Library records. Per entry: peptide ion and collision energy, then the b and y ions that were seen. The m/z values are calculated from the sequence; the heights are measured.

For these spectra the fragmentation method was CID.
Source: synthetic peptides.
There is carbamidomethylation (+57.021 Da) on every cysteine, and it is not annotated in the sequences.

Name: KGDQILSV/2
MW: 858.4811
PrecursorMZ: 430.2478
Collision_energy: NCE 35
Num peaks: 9
205.118 59 y(2)
215.108 1 b(4)^2
301.151 1 b(3)
318.202 13 y(3)
328.192 3 b(6)^2
371.708 25 b(7)^2
542.293 22 b(5)
655.377 100 b(6)
742.409 47 b(7)

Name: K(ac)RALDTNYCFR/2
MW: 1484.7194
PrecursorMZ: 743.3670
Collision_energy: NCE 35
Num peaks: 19
322.187 2 y(2)
327.214 4 b(2)
398.251 2 b(3)
482.218 3 y(3)
502.762 2 b(8)^2
511.335 4 b(4)
626.362 88 b(5)
645.281 4 y(4)
658.314 2 y(10)^2
727.410 2 b(6)
759.324 3 y(5)
841.453 8 b(7)
860.372 100 y(6)
975.399 12 y(7)
1004.516 10 b(8)
1088.483 7 y(8)
1159.520 18 y(9)
1164.547 7 b(9)
1311.615 6 b(10)

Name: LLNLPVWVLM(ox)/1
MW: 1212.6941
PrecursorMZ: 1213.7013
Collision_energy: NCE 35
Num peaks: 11
378.206 1 y(3)
454.302 6 b(4)
551.355 1 b(5)
564.285 20 y(4)
650.424 8 b(6)
760.406 66 y(6)
836.503 27 b(7)
873.490 12 y(7)
935.571 100 b(8)
987.533 10 y(8)
1048.655 66 b(9)

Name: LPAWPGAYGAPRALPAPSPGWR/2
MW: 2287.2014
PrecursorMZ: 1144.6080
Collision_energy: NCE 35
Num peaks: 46
468.261 15 b(4)
515.273 18 y(4)
565.313 3 b(5)
602.305 15 y(5)
604.338 6 y(11)^2
619.327 3 b(12)^2
652.865 9 y(12)^2
688.383 3 y(13)^2
693.372 12 b(7)
699.357 24 y(6)
711.388 3 b(14)^2
716.894 12 y(14)^2
759.914 9 b(15)^2
770.394 9 y(7)
795.433 18 b(16)^2
798.426 18 y(15)^2
833.944 9 y(16)^2
843.959 9 b(17)^2
856.435 21 b(8)
862.455 12 y(17)^2
867.447 64 y(8)
887.475 3 b(18)^2
910.981 48 y(18)^2
913.457 12 b(9)
964.513 3 b(20)^2
980.531 58 y(9)
984.494 12 b(10)
1004.021 100 y(19)^2
1039.540 82 y(20)^2
1051.568 52 y(10)
1057.552 42 b(21)^2
1081.547 42 b(11)
1088.066 30 y(21)^2
1207.669 6 y(11)
1237.648 21 b(12)
1304.722 21 y(12)
1308.685 12 b(13)
1421.769 15 b(14)
1432.781 12 y(14)
1518.822 6 b(15)
1589.859 21 b(16)
1595.844 9 y(15)
1666.881 6 y(16)
1723.903 12 y(17)
1773.943 27 b(18)
1820.955 15 y(18)

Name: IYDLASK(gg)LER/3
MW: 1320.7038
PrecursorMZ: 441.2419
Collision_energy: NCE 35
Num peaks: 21
175.119 10 y(1)
277.155 21 b(2)
304.162 17 y(2)
330.195 10 y(4)^2
373.711 26 y(5)^2
392.182 15 b(3)
409.230 28 y(6)^2
417.246 38 y(3)
453.240 4 b(7)^2
465.772 14 y(7)^2
505.266 9 b(4)
509.782 2 b(8)^2
523.285 100 y(8)^2
574.303 4 b(9)^2
576.303 14 b(5)
604.817 93 y(9)^2
659.383 6 y(4)
663.335 2 b(6)
746.416 14 y(5)
817.453 8 y(6)
905.473 1 b(7)

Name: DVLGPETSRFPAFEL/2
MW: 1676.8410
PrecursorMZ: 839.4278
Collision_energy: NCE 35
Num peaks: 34
261.145 3 y(2)
328.187 3 b(3)
385.208 5 b(4)
408.213 10 y(3)
440.240 1 y(7)^2
479.250 4 y(4)
482.261 3 b(5)
534.280 2 y(9)^2
576.303 63 y(5)
598.801 4 y(10)^2
600.306 5 b(11)^2
611.304 9 b(6)
635.825 7 b(12)^2
647.327 19 y(11)^2
675.838 58 y(12)^2
709.359 63 b(13)^2
712.351 10 b(7)
723.371 46 y(6)
732.380 74 y(13)^2
773.880 100 b(14)^2
781.914 29 y(14)^2
799.383 18 b(8)
879.472 12 y(7)
955.484 45 b(9)
966.504 21 y(8)
1067.552 21 y(9)
1102.553 85 b(10)
1196.595 2 y(10)
1199.605 3 b(11)
1270.643 23 b(12)
1293.647 17 y(11)
1350.669 15 y(12)
1417.711 27 b(13)
1463.753 1 y(13)

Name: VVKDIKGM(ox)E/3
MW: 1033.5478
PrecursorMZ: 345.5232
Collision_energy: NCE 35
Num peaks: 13
148.060 13 y(1)
199.144 23 b(2)
221.637 6 b(4)^2
278.179 3 b(5)^2
295.096 3 y(2)
297.152 61 y(5)^2
327.239 19 b(3)
418.713 55 y(7)^2
442.266 58 b(4)
444.255 100 b(8)^2
468.247 58 y(8)^2
480.212 10 y(4)
555.350 6 b(5)

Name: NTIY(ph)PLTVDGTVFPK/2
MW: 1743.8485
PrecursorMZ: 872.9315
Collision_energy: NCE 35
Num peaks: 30
329.182 5 b(3)
382.203 2 y(7)^2
391.234 9 y(3)
431.737 3 y(8)^2
482.261 5 y(9)^2
490.302 3 y(4)
572.212 26 b(4)
587.329 4 y(11)^2
591.350 3 y(5)
648.372 7 y(6)
669.264 15 b(5)
708.844 22 y(12)^2
763.398 25 y(7)
765.386 28 y(13)^2
782.348 11 b(6)
815.910 28 y(14)^2
862.467 13 y(8)
883.396 2 b(7)
963.515 15 y(9)
982.465 10 b(8)
1076.599 5 y(10)
1097.491 7 b(9)
1154.513 2 b(10)
1173.651 100 y(11)
1255.561 7 b(11)
1354.629 4 b(12)
1416.681 34 y(12)
1501.697 6 b(13)
1529.765 3 y(13)
1598.750 3 b(14)

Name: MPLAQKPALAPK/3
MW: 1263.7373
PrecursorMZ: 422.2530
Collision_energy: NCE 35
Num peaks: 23
147.113 2 y(1)
214.647 1 y(4)^2
229.101 3 b(2)
244.166 5 y(2)
298.692 13 y(6)^2
315.203 2 y(3)
335.191 3 b(6)^2
342.185 6 b(3)
362.739 2 y(7)^2
383.718 3 b(7)^2
413.222 36 b(4)
428.287 2 y(4)
462.287 17 y(9)^2
475.778 2 b(9)^2
499.324 4 y(5)
511.297 6 b(10)^2
518.829 44 y(10)^2
541.280 8 b(5)
559.823 14 b(11)^2
567.356 100 y(11)^2
596.377 11 y(6)
669.375 3 b(6)
724.472 1 y(7)

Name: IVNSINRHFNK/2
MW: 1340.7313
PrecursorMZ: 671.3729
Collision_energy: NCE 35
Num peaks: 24
213.160 3 b(2)
261.156 10 y(2)
327.203 5 b(3)
408.224 11 y(3)
414.235 4 b(4)
464.759 2 y(7)^2
467.764 7 b(8)^2
508.275 7 y(8)^2
527.319 13 b(5)
541.299 49 b(9)^2
545.283 9 y(4)
565.297 38 y(9)^2
598.320 100 b(10)^2
614.831 20 y(10)^2
641.362 25 b(6)
701.384 5 y(5)
797.463 21 b(7)
815.427 26 y(6)
928.511 7 y(7)
934.522 32 b(8)
1015.543 8 y(8)
1081.590 48 b(9)
1129.586 17 y(9)
1195.633 5 b(10)